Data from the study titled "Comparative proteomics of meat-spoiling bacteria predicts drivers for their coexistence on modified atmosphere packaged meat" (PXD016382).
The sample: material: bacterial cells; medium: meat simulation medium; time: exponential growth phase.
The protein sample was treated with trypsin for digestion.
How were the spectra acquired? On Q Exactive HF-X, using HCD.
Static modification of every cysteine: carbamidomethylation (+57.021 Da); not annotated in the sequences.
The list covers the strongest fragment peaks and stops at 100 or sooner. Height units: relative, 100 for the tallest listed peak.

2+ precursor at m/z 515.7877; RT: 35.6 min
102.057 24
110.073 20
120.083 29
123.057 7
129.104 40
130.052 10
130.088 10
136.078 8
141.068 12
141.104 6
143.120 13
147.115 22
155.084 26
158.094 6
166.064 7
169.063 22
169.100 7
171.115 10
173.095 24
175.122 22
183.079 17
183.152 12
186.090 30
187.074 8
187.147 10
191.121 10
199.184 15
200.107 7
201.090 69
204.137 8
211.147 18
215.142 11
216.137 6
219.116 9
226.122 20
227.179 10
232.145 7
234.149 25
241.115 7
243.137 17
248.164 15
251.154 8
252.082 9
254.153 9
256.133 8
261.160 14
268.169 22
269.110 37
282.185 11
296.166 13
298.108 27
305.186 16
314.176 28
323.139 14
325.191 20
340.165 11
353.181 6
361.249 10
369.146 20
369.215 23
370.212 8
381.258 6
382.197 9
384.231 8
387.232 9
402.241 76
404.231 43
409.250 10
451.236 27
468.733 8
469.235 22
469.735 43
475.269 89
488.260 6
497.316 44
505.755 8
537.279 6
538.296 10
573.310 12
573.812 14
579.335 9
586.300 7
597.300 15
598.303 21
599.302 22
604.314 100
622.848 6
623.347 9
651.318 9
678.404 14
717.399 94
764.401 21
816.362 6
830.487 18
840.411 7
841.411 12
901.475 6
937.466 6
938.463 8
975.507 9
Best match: EAILEAGATR, 0.99
Chemical formula: C43H75N13O16
Monoisotopic mass: 1029.5455 Da
Precursor mass error: +14.9 ppm
Matched intensity: 32%
Bond coverage: 6 of 9
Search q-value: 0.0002
Neutral mass: 1029.561 Da
Residues the ladder does not order: E1-A2, G7-T9
Ions assigned: 102.057 a1; 158.094 y1-NH3; 173.095 a2; 175.122 y1; 183.079 b2-H2O; 200.107 AGA internal; 201.090 b2; 296.166 b3-H2O; 314.176 b3; 404.231 y4; 409.250 b4-H2O; 475.269 y5; 538.296 b5-H2O; 586.300 y6-H2O; 604.314 y6; 717.399 y7; 830.487 y8
Likely co-fragmented peptide: MHLNFENK, charge 2, m/z 516.76; its peaks: 147.115 y1; 261.160 y2; 269.110 b2; 382.197 b3; 537.279 y4; 651.318 y5; 764.401 y6